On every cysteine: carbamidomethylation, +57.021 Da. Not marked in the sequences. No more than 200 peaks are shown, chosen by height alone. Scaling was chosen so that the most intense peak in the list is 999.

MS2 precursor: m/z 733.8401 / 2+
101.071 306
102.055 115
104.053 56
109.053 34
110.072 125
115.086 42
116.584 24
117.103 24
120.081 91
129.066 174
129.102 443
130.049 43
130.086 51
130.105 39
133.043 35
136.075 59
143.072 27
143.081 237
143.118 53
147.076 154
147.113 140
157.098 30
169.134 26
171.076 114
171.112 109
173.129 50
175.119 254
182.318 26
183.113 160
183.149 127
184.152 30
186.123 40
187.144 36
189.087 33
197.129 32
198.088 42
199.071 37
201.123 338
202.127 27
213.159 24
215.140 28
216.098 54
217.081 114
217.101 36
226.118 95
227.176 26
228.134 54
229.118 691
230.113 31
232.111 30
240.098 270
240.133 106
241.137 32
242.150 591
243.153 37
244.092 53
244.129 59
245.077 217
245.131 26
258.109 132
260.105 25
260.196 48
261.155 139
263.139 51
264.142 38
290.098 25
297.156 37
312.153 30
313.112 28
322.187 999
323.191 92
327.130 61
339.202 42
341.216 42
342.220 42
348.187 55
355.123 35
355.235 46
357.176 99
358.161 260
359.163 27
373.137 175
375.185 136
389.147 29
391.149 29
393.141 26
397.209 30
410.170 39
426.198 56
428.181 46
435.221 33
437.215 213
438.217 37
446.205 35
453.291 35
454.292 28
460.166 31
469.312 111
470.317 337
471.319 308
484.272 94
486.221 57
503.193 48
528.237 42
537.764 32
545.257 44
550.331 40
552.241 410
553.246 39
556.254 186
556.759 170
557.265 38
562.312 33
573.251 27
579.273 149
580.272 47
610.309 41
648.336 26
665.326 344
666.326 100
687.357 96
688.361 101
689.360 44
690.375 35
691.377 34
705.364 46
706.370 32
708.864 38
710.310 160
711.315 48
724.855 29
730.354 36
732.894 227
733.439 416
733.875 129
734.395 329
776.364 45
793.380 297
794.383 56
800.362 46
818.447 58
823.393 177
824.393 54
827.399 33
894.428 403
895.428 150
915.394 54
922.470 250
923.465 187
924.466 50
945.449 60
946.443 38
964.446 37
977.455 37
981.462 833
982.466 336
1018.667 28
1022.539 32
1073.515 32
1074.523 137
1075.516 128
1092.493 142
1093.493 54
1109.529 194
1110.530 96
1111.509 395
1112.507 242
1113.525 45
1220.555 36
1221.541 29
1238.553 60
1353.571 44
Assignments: 175.119 = y(1), 322.187 = y(2), 437.215 = y(3), 552.241 = y(4), 665.326 = y(5), 793.380 = y(6), 894.428 = y(7), 981.462 = y(8), 1109.529 = y(9), 1238.553 = y(10), 1353.571 = y(11), 229.118 = b(2), 358.161 = b(3), 486.221 = b(4), 573.251 = b(5), 776.364 = y(6)-NH3, 964.446 = y(8)-NH3, 1092.493 = y(9)-NH3, 1220.555 = y(10)-H2O, 1221.541 = y(10)-NH3, 201.123 = a(2), 545.257 = a(5), 171.076 = int(ST-H2O), 189.087 = int(ST), 198.088 = int(QS-H2O), 216.098 = int(QS), 217.081 = int(DE-CO), 230.113 = int(TQ), 240.098 = int(EQ-H2O), 242.150 = int(QI), 245.077 = int(DE), 258.109 = int(EQ), 355.123 = int(DEQ-H2O), 357.176 = int(QID), 373.137 = int(DEQ), 460.166 = int(DEQS), 101.071 = immonium Q, 102.055 = immonium E, 120.081 = immonium F, 202.127 = a(2) 13C, 243.153 = int(QI) 13C, 323.191 = y(2) 13C, 359.163 = b(3) 13C, 438.217 = y(3) 13C, 553.246 = y(4) 13C, 666.326 = y(5) 13C, 794.383 = y(6) 13C, 895.428 = y(7) 13C, 982.466 = y(8) 13C, 1093.493 = y(9)-NH3 13C, 1110.530 = y(9) 13C
Top hit: LDEQSTQIDDFR 0.99
Formula: C61H95N17O25
Calculated monoisotopic mass: 1465.6685 Da
Explained intensity: 48%
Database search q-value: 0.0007
From protein: Tropomyosin (NEMVEDRAFT_v1g109978, A7S9G3)
Species: Nematostella vectensis
Residues whose order the peaks leave open: none

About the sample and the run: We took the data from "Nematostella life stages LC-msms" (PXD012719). Sample source (organism): Nematostella vectensis. The digesting enzyme was trypsin. Instrument used: Q Exactive. Fragmentation used: HCD.